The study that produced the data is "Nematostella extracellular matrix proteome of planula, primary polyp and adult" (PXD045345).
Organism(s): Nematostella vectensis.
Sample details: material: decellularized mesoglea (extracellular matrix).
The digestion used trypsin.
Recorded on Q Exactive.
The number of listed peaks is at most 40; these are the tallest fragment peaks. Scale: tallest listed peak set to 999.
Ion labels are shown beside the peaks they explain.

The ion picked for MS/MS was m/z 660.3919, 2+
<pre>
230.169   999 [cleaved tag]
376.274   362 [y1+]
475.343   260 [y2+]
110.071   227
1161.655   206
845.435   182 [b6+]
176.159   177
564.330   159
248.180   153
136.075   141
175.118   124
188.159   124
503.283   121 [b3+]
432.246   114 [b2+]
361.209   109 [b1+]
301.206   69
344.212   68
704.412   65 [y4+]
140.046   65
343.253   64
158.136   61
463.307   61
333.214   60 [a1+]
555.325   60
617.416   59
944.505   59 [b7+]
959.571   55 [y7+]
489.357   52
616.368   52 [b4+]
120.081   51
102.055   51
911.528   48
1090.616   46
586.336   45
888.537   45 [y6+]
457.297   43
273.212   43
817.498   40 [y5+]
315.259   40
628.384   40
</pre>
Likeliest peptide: (tmt)-MAALNDVK(tmt)
Confidence: very high
Alternatives: -
PTMs: a TMT 6/10/11-plex tag on the N-terminus and a TMT 6/10/11-plex tag on K8; Chemical formula: C52[13C]8H104N12[15N]2O16S; Calculated mass: 1318.7685 Da; Intensity explained: 53%; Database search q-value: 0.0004; Protein: Dynein intermediate chain 3, ciliary (NEMVEDRAFT_v1g186877, A7S8B8); Location: 566-573; Species: Nematostella vectensis; Precursor neutral mass: 1318.769 Da